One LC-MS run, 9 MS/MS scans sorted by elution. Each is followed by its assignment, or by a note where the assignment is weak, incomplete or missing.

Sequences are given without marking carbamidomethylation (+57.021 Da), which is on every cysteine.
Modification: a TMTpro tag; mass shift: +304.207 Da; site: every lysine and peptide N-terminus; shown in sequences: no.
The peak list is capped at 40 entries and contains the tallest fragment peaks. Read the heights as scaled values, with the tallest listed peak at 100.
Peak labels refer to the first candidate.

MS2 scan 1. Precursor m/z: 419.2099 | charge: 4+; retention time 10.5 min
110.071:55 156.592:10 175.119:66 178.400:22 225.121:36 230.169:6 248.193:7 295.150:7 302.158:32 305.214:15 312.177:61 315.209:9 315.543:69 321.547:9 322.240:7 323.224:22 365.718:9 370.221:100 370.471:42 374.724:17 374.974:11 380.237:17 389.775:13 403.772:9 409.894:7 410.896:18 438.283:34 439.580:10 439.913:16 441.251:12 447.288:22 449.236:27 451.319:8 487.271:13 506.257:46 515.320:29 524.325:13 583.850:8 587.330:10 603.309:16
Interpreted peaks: 175.12 = y1 +R, 312.18 = y2 +H, 156.59 = y2²⁺, 449.24 = y3 +H, 225.12 = y3²⁺, 506.26 = y4 +G, 603.31 = y5 +P, 302.16 = y5²⁺, 295.15 = y2-NH3, 403.77 = b2-H3PO4²⁺, 487.27 = b3-H3PO4²⁺, 110.07 = Imm-H, 305.21 = cleaved tag
Proposed sequence: S(+79.97)KS(+79.97)PGHHR, 0.99
Modifications: phosphorylation on S1 and phosphorylation on S3 | Elemental formula: C53[13C]14H112N18[15N]4O23P2 | Precursor error: +0.5 ppm | Explained intensity: 42% | Species: Homo sapiens | Stretches of unproven order: S1-S3

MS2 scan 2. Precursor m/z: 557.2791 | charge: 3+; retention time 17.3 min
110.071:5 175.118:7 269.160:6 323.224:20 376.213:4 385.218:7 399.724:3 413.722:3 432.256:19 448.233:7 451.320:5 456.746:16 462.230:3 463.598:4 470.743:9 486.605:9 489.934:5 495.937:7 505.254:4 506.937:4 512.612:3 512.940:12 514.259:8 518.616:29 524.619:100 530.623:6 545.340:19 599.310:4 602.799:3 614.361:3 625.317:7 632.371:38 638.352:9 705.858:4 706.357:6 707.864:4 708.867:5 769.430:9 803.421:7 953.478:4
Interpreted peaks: 175.12 = y1 +R, 432.26 = y4 +GIS, 545.34 = y5 +L, 632.37 = y6 +S, 769.43 = y7 +H, 385.22 = y7²⁺, 614.36 = y6-H2O, 376.21 = y7-H2O²⁺, 953.48 = y9-H3PO4, 803.42 = b5-H3PO4, 470.74 = b6-H3PO4²⁺, 514.26 = b7-H3PO4²⁺, 599.31 = b9-H3PO4²⁺, 524.62 = precursor-H3PO4³⁺, 110.07 = Imm-H
Proposed sequence: NSLS(+79.97)DHSLGISR, 0.60; else NS(+79.97)LSDHSLGISR, 0.40
Localization is not certain.
Species: Homo sapiens

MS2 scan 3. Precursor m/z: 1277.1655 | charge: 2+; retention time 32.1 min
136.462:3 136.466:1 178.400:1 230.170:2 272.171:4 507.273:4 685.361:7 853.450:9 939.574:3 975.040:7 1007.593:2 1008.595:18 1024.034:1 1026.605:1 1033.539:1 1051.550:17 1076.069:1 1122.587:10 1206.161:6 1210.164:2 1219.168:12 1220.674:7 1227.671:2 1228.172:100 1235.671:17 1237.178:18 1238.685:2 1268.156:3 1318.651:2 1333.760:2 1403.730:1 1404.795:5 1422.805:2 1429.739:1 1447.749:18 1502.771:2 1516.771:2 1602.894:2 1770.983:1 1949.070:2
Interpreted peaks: 272.17 = y2 +PR, 685.36 = y6, 853.45 = y8 +PA, 1051.55 = y10 +PT, 1122.59 = y11 +A, 1235.67 = y12 +L, 1447.75 = y14 +PD, 1024.03 = y16²⁺ +KS(+79.97), 507.27 = b2 +SD, 939.57 = b3 +K, 1318.65 = b6 +S(+79.97)PD, 1502.77 = b8 +LA, 1033.54 = y10-H2O, 1429.74 = y14-H2O, 1516.77 = y15-H3PO4, 1949.07 = y16-H3PO4, 975.04 = y16-H3PO4²⁺, 1008.60 = b4-H3PO4, 1220.67 = b6-H3PO4, 1333.76 = b7-H3PO4, 1404.80 = b8-H3PO4, 1602.89 = b10-H3PO4, 1770.98 = b12-H3PO4, 1228.17 = precursor-H3PO4²⁺, 1268.16 = precursor-H2O²⁺
Proposed sequence: SDKS(+79.97)PDLAPTPAPQSTPR, 0.99
Modifications: phosphorylation on S4 | Elemental formula: C95[13C]14H180N25[15N]4O38P | Precursor error: +1.2 ppm | Explained intensity: 81% | Species: Homo sapiens | Stretches of unproven order: S1-D2, P5-D6, P9-T10, P11-A12, P13-T16, P17-R18

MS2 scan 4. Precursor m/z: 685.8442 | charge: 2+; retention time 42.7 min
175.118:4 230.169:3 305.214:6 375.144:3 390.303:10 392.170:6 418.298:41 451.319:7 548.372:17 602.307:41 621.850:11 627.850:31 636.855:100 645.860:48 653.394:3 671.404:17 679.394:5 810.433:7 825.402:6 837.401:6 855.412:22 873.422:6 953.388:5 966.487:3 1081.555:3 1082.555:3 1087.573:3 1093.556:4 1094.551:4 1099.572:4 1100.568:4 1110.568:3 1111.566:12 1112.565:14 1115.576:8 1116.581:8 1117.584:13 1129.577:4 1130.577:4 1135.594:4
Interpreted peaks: 175.12 = y1 +R, 392.17 = y3 +GC, 602.31 = y5 +PL, 953.39 = y8 +PSS(+79.97), 418.30 = b1 +L, 375.14 = y3-NH3, 855.41 = y8-H3PO4, 671.40 = b4-H3PO4, 390.30 = a1, 636.86 = precursor-H3PO4²⁺, 305.21 = cleaved tag
Proposed sequence: LPSS(+79.97)PLGCR, 0.95; else LPS(+79.97)SPLGCR, 0.05
Localization is not certain.
Modifications: phosphorylation on S4 | Elemental formula: C49[13C]7H97N14[15N]2O19PS | Precursor error: -0.8 ppm | Explained intensity: 51% | Species: Homo sapiens | Stretches of unproven order: P2-S4, P5-L6, G7-C8

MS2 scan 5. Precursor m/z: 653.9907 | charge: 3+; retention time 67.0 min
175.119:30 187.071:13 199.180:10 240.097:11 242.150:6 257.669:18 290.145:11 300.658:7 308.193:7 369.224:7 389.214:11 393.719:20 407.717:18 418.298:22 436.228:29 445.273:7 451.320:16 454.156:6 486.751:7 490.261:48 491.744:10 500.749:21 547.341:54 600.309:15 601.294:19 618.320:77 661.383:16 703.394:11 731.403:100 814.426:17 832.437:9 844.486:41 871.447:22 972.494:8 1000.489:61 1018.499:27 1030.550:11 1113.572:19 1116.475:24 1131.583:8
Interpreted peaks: 175.12 = y1 +R, 290.15 = y2 +D, 389.21 = y3 +V, 490.26 = y4 +T, 618.32 = y5 +Q, 731.40 = y6 +I, 844.49 = y7 +I, 1030.55 = y9 +GE, 418.30 = b1 +L, 547.34 = b2 +E, 1116.48 = b7, 600.31 = y5-H2O, 601.29 = y5-NH3, 300.66 = y5-H2O²⁺, 703.39 = b4-H3PO4, 832.44 = b5-H3PO4, 1018.50 = b7-H3PO4, 1131.58 = b8-H3PO4, 187.07 = internal EG, 242.15 = internal IQ
Proposed sequence: LESS(+79.97)EGEIIQTVDR, 0.55; else LES(+79.97)SEGEIIQTVDR, 0.40
Localization is not certain.
Species: Homo sapiens

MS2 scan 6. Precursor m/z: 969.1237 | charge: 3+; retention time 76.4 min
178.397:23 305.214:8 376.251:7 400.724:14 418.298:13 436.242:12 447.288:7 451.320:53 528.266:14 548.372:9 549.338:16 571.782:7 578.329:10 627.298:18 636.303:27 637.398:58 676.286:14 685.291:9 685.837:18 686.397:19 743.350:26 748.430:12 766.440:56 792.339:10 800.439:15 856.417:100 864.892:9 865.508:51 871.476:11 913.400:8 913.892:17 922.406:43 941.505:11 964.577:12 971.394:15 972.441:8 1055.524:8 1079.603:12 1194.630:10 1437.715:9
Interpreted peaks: 451.32 = y1 +K, 637.40 = y2 +W, 766.44 = y3 +E, 865.51 = y4 +V, 964.58 = y5 +V, 1079.60 = y6 +D, 1194.63 = y7 +D, 1437.72 = y9 +DQ, 418.30 = b1 +L, 549.34 = b2 +M, 686.40 = b3 +H, 800.44 = b4 +N, 400.72 = b4²⁺, 871.48 = b5 +A, 436.24 = b5²⁺, 685.29 = b9²⁺, 792.34 = b11²⁺ +VD, 971.39 = b14²⁺ +QDD, 748.43 = y3-H2O, 1055.52 = b7-H3PO4, 528.27 = b7-H3PO4²⁺, 571.78 = b8-H3PO4²⁺, 636.30 = b9-H3PO4²⁺, 676.29 = b9-H2O²⁺, 685.84 = b10-H3PO4²⁺, 743.35 = b11-H3PO4²⁺, 864.89 = b13-H3PO4²⁺, 922.41 = b14-H3PO4²⁺, 305.21 = cleaved tag
Proposed sequence: LMHNAS(+79.97)DSEVDQDDVVEWK, 0.95
Modifications: phosphorylation on S6 | Elemental formula: C109[13C]14H192N27[15N]4O45PS | Precursor error: -0.2 ppm | Explained intensity: 73% | Species: Homo sapiens | Stretches of unproven order: S6-E9

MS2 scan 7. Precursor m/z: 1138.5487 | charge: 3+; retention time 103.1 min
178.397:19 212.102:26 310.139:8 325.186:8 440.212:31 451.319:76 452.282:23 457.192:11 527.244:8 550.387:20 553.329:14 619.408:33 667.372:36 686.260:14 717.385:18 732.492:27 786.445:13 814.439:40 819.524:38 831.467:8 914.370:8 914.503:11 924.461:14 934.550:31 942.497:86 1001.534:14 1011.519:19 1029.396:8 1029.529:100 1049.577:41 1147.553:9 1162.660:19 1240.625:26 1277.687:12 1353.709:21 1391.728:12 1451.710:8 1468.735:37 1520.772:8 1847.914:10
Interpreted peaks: 451.32 = y1 +K, 550.39 = y2 +V, 717.39 = y3 +S(+79.97), 1147.55 = y7, 452.28 = b1 +F, 553.33 = b2 +T, 667.37 = b3 +N, 814.44 = b4 +F, 942.50 = b5 +Q, 1029.53 = b6 +S, 1240.63 = b8 +PN, 1353.71 = b9 +I, 1468.74 = b10 +D, 619.41 = y3-H3PO4, 732.49 = y4-H3PO4, 819.52 = y5-H3PO4, 934.55 = y6-H3PO4, 1049.58 = y7-H3PO4, 1162.66 = y8-H3PO4, 1277.69 = y9-H3PO4, 1391.73 = y10-H3PO4, 1520.77 = y11-H3PO4, 1847.91 = y14-H3PO4, 924.46 = y14-H3PO4²⁺, 1011.52 = b6-H2O, 1451.71 = b10-NH3, 786.45 = a4, 914.50 = a5, 1001.53 = a6, 212.10 = internal PN, 325.19 = internal PNI, 440.21 = internal PNID, 457.19 = internal PTEE, 686.26 = internal PTEEND
Proposed sequence: FTNFQSPNIDPTEENDLDDSLS(+79.97)VK, 0.99
Modifications: phosphorylation on S22 | Elemental formula: C133[13C]14H228N31[15N]4O55P | Precursor error: +1.0 ppm | Explained intensity: 94% | Species: Homo sapiens | Stretches of unproven order: P7-N8, P11-L17, D18-L21

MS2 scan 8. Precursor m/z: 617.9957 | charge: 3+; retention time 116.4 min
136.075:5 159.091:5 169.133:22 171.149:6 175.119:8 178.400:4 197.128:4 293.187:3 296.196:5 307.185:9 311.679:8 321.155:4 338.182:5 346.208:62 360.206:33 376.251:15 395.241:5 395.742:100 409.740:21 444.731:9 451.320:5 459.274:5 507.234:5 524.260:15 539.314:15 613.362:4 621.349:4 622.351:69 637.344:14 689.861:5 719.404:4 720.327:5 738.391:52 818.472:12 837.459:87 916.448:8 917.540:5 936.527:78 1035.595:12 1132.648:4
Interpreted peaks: 175.12 = y1 +R, 338.18 = y2 +Y, 524.26 = y3 +W, 637.34 = y4 +L, 738.39 = y5 +T, 837.46 = y6 +V, 936.53 = y7 +V, 1035.60 = y8 +V, 1132.65 = y9 +P, 376.25 = b1 +A, 539.31 = b2 +Y, 720.33 = b3 +T(+79.97), 916.45 = b5 +PV, 321.16 = y2-NH3, 507.23 = y3-NH3, 622.35 = b3-H3PO4, 719.40 = b4-H3PO4, 818.47 = b5-H3PO4, 917.54 = b6-H3PO4, 169.13 = internal PV-CO, 197.13 = internal PV, 296.20 = internal PVV, 136.08 = Imm-Y, 159.09 = Imm-W
Proposed sequence: AYT(+79.97)PVVVTLWYR, 0.99
Modifications: phosphorylation on T3 | Elemental formula: C80[13C]7H132N17[15N]2O23P | Precursor error: -0.2 ppm | Explained intensity: 62% | Species: Homo sapiens | Stretches of unproven order: none

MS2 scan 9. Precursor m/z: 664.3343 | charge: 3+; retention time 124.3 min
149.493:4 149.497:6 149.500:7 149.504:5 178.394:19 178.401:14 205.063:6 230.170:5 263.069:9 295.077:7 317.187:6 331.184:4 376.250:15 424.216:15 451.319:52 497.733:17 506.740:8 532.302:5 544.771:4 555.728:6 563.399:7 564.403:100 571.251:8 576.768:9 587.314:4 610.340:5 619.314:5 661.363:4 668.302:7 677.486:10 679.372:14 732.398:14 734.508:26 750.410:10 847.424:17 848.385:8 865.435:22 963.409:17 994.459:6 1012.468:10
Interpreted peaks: 451.32 = y1 +K, 564.40 = y2 +L, 677.49 = y3 +I, 734.51 = y4 +G, 376.25 = b1 +A, 848.39 = b5, 963.41 = b6 +D, 532.30 = b3-H3PO4, 679.37 = b4-H3PO4, 750.41 = b5-H3PO4, 865.44 = b6-H3PO4, 1012.47 = b7-H3PO4, 205.06 = internal M(+15.99)G, 263.07 = internal DM(+15.99), 295.08 = internal M(+15.99)M(+15.99)
Proposed sequence: ASS(+79.97)FADM(+15.99)M(+15.99)GILK, 0.65; else AS(+79.97)SFADM(+15.99)M(+15.99)GILK, 0.35
Localization is not certain.
Species: Homo sapiens

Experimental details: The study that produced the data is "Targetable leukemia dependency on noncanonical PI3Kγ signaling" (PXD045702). Origin (species): Homo sapiens. Urea lysis, reduction/alkylation, LysC/trypsin digestion, TMTpro-18plex labelling, Fe-NTA phosphopeptide enrichment (mini-phos), StageTip desalting; nanoLC on Accucore C18 column, Orbitrap Fusion Lumos with FAIMSpro, high-resolution MS2. Digestion enzyme: trypsin. Measured on Orbitrap Fusion Lumos (HCD).